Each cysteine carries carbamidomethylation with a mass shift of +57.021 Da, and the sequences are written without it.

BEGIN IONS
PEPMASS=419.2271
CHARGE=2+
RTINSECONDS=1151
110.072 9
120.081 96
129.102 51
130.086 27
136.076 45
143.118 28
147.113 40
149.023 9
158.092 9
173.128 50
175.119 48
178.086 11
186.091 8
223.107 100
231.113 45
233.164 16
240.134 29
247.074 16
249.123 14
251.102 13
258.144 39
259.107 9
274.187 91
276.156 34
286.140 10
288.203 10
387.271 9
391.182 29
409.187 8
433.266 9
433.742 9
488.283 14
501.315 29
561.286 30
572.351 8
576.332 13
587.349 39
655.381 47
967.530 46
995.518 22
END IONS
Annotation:
136.076 → Y immonium
158.092 → y1-NH3
175.119 → y1
223.107 → a2
251.102 → b2
274.187 → y2
488.283 → y4
587.349 → y5
First choice: SYVVDVR, probability 0.95
Chemical formula: C37H60N10O12 | Theoretical neutral mass: 836.4392 Da | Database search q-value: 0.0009 | Species: Apis mellifera | Residues whose order the peaks leave open: S1-Y2, V4-D5

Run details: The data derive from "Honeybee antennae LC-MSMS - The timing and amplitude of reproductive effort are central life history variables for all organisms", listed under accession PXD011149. The sample was taken from Apis mellifera. Cleaved with trypsin. The experiment used Q Exactive as its mass spectrometer.